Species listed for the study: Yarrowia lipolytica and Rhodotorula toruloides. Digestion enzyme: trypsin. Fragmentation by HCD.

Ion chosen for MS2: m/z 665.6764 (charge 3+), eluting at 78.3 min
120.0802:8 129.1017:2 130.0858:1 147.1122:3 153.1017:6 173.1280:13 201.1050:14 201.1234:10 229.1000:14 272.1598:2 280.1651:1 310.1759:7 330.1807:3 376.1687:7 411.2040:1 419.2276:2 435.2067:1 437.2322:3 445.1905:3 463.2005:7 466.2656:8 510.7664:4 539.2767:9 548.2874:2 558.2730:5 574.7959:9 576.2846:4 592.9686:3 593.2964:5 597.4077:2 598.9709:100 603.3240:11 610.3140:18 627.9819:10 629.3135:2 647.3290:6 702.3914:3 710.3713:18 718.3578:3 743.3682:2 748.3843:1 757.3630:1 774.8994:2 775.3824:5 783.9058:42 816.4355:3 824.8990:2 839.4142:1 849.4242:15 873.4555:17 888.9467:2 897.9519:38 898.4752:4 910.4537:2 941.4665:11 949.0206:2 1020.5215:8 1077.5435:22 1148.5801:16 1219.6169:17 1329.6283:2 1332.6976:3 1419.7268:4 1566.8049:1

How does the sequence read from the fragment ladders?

The precursor, m/z 665.6764 with charge state 3+, has neutral mass 1994.007 Da.

With water plus a proton (19.018) as the starting point, the y ladder from the C-terminus reads:
y1 147.1122: +128.0944 = K
y2 310.1759: +163.0637 = Y
y(n) 466.2656: +156.0897 = a gap, perhaps R, or G + V
y(n) 603.3240: +137.0584 = H
y(n) 702.3914: +99.0674 = V
y(n) 816.4355: +114.0441 = N
y(n) 873.4555: +57.0200 = G
y(n) 1020.5215: +147.0660 = F
y(n) 1077.5435: +57.0220 = G
y(n) 1148.5801: +71.0366 = A
y(n) 1219.6169: +71.0368 = A
y(n) 1332.6976: +113.0807 = L/I
y(n) 1419.7268: +87.0292 = S
y(n) 1566.8049: +147.0781 = F
Going from the last y ion to the whole peptide (MH+): 428.21 = a gap (residues unknown)

b ions in order from the N-terminus, measured from a proton (1.007):
b2 201.1234: +200.1161 = a gap, perhaps L/I + S, or T + V
b(n) 576.2846: +375.1612 = a gap (residues unknown)

The complement of y 1566.8049 lies 228.09 from b 201.1234: a gap, perhaps D + L/I, or E + V, or M + P, or N + N

Putting the steps together: [200.1161][228.09]FSLAAGFGNVH[156.0897]YK. This is not a full sequence. Mass does not tell L from I, so L stands for either.

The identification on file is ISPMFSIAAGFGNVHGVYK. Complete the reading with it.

The gap of 200.1161 is IS, calculated 200.116.
The gap of 228.09 is PM, calculated 228.093.
The gap of 156.0897 is GV, calculated 156.090.
Whole peptide: calculated 1994.008 Da, measured 1994.007.

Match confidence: firm, 99%
Interpreted peaks:
598.9709  y17+++
783.9058  y15++
897.9519  y17++
1077.5435  y10+
710.3713  y14++
610.3140  y12++
1219.6169  y12+
873.4555  y8+
1148.5801  y11+
849.4242  y16++
229.1000  int. PM
201.1050  int. PM-CO
173.1280  a2+
603.3240  y5+
941.4665  y18++
201.1234  b2+
627.9819  y18+++
574.7959  y11++
539.2767  y10++
466.2656  y4+
120.0802  immonium F
1020.5215  y9+
376.1687  int. PMF
463.2005  int. SPMF
310.1759  y2+
558.2730  b5-H2O+
576.2846  b5+
510.7664  y9++
1419.7268  y14+
437.2322  y8++
816.4355  y7+
147.1122  y1+
702.3914  y6+
1332.6976  y13+
548.2874  a5+
888.9467  y17-H2O++
272.1598  int. SIA
774.8994  y15-H2O++
419.2276  int. FSIA
129.1017  y1-H2O+
130.0858  y1-NH3+
280.1651  b3-H2O+
1566.8049  y15+
411.2040  b4-H2O+